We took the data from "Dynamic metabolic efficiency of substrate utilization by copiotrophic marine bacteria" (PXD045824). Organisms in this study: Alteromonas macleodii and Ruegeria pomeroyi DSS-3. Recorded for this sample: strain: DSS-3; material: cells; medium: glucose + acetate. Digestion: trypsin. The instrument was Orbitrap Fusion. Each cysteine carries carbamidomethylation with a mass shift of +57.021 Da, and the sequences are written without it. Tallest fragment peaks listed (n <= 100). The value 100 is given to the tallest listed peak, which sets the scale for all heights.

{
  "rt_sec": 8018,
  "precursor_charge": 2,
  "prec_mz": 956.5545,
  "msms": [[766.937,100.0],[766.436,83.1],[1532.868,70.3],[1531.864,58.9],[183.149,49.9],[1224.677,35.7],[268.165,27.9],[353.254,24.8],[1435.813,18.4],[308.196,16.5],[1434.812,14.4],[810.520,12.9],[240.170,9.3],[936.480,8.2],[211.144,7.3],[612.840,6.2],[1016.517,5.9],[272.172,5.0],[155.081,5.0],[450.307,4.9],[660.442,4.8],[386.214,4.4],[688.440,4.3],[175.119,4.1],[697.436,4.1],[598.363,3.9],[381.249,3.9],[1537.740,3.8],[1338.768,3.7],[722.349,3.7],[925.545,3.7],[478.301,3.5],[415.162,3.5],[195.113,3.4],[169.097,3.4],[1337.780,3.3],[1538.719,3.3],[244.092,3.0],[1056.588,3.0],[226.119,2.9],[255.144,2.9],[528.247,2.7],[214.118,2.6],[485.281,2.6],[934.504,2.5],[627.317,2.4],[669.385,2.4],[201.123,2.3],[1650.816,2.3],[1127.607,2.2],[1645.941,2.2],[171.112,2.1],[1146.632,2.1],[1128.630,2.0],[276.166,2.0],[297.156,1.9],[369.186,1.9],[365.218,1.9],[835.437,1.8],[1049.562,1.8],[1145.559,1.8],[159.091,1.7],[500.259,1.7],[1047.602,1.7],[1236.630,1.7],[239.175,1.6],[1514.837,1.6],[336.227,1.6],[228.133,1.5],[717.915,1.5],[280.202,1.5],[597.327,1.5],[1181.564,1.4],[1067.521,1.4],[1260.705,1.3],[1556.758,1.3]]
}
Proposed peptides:
#1 LGPIPPLPAMDIVLVNPR - 99%
Modified residues: none; Elemental formula: C89H150N22O22S; Monoisotopic mass: 1911.1016 Da; Intensity explained: 88%; Backbone bonds with an ion: 15 of 17; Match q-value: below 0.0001; Residues whose order the peaks leave open: L1-G2, P8-A9
What each peak is: {"internal GP": 155.081, "internal PA": 169.097, "b2": 171.112, "y1": 175.119, "internal PI-CO": 183.149, "internal PP": 195.113, "internal PI": 211.144, "internal VN": 214.118, "a3": 240.170, "y2-NH3": 255.144, "b3": 268.165, "y2": 272.172, "internal PIP": 308.196, "a4": 353.254, "internal GPIP": 365.218, "y3-NH3": 369.186, "b4": 381.249, "y3": 386.214, "internal PAMD": 415.162, "a5": 450.307, "b5": 478.301, "y4": 485.281, "internal PAMDI": 528.247, "y5": 598.363, "y11^2+": 612.840, "internal PAMDIV": 627.317, "a7": 660.442, "y12^2+": 669.385, "b7": 688.440, "y6": 697.436, "y13^2+": 717.915, "y14^2+": 766.436, "y14^2+ iso1": 766.937, "y7": 810.520, "y8": 925.545, "y9": 1056.588, "y11": 1224.677, "y13": 1434.812, "y13 iso1": 1435.813, "y14-NH3": 1514.837, "y14": 1531.864, "y14 iso1": 1532.868}